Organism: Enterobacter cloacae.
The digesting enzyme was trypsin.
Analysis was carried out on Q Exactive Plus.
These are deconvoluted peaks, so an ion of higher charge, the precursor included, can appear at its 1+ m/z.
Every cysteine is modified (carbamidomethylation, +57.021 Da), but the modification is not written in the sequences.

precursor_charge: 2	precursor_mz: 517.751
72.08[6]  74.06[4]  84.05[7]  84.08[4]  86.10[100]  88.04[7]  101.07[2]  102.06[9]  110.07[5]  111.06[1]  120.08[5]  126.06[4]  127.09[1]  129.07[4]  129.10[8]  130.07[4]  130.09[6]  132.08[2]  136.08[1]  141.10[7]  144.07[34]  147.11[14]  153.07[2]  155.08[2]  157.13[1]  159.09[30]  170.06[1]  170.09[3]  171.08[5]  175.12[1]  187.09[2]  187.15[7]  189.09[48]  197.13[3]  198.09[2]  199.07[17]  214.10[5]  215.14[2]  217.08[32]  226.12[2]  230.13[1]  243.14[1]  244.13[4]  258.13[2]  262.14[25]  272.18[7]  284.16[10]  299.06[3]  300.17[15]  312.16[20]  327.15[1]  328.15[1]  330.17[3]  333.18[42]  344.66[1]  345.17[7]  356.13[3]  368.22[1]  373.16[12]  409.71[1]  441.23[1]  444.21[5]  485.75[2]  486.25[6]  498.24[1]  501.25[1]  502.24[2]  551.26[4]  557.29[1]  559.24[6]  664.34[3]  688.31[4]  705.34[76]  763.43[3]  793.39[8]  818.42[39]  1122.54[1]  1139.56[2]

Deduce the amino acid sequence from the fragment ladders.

Precursor (2+) at m/z 517.751: neutral mass 1033.487 Da.

y series, read from the C-terminus, starting from water plus a proton (19.018):
y1 147.11: +128.09 = K
y2 262.14: +115.03 = D
y3 333.18: +71.04 = A
y5 705.34: +372.16 = tentatively W + W
y6 818.42: +113.08 = L/I
Intact peptide (MH+) less the final y ion: 216.07 = a gap that may be D + T, or E + S (this step gives no order)

b series, N-terminal residue first, counted from a proton (1.007):
b2 217.08: +216.07 = a gap that may be D + T, or E + S (this step gives no order)
b3 330.17: +113.09 = L/I

The steps fix <gap 216.07>L<gap 372.16>ADK, where a mass stands for residues that they leave open. L stands for leucine or isoleucine, which have the same mass.

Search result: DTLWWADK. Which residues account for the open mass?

Gap 216.07 -> DT (216.075)
Gap 372.16 -> WW (372.159)
Peptide mass: 1033.487 Da (calculated).

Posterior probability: 98%
Peak labels: 147.11 y1; 262.14 y2; 333.18 y3; 705.34 y5; 818.42 y6; 409.71 y6++; 217.08 b2; 330.17 b3; 129.10 y1-H2O; 130.09 y1-NH3; 244.13 y2-H2O; 501.25 y4-H2O; 502.24 y4-NH3; 688.31 y5-NH3; 344.66 y5-NH3++; 199.07 b2-H2O; 312.16 b3-H2O; 498.24 b4-H2O; 88.04 a1; 189.09 a2; 187.15 internal-TL-CO; 197.13 internal-TL-H2O; 215.14 internal-TL; 230.13 internal-WA-CO; 258.13 internal-WA; 272.18 internal-LW-CO; 300.17 internal-LW; 345.17 internal-WW-CO; 373.16 internal-WW; 444.21 internal-WWA; 486.25 internal-LWW; 557.29 internal-LWWA; 559.24 internal-WWAD; 74.06 T immonium; 84.08 K-NH3 immonium; 86.10 L/I immonium; 159.09 W immonium